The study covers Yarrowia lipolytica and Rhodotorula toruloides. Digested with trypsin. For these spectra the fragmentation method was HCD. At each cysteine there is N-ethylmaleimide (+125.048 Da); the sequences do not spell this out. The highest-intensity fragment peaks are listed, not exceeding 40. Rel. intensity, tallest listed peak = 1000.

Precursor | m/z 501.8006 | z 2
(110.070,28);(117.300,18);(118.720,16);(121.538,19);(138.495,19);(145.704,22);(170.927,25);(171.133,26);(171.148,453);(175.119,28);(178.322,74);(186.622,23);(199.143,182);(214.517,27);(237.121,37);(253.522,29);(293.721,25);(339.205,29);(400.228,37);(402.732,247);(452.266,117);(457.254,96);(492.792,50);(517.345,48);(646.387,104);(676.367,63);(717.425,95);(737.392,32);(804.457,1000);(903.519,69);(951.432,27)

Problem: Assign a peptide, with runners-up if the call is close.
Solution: VVSAETIRK [0.99]

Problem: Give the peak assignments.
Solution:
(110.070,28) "unknown";(117.300,18) "unknown";(118.720,16) "unknown";(121.538,19) "unknown";(138.495,19) "unknown";(145.704,22) "unknown";(170.927,25) "unknown";(171.133,26) "unknown";(171.148,453) "a2";(175.119,28) "unknown";(178.322,74) "unknown";(186.622,23) "unknown";(199.143,182) "b2";(214.517,27) "unknown";(237.121,37) "unknown";(253.522,29) "unknown";(293.721,25) "unknown";(339.205,29) "b4-H2O";(400.228,37) "unknown";(402.732,247) "y7^2";(452.266,117) "y8^2";(457.254,96) "unknown";(492.792,50) "precursor-H2O^2";(517.345,48) "y4";(646.387,104) "y5";(676.367,63) "unknown";(717.425,95) "y6";(737.392,32) "unknown";(804.457,1000) "y7";(903.519,69) "y8";(951.432,27) "unknown"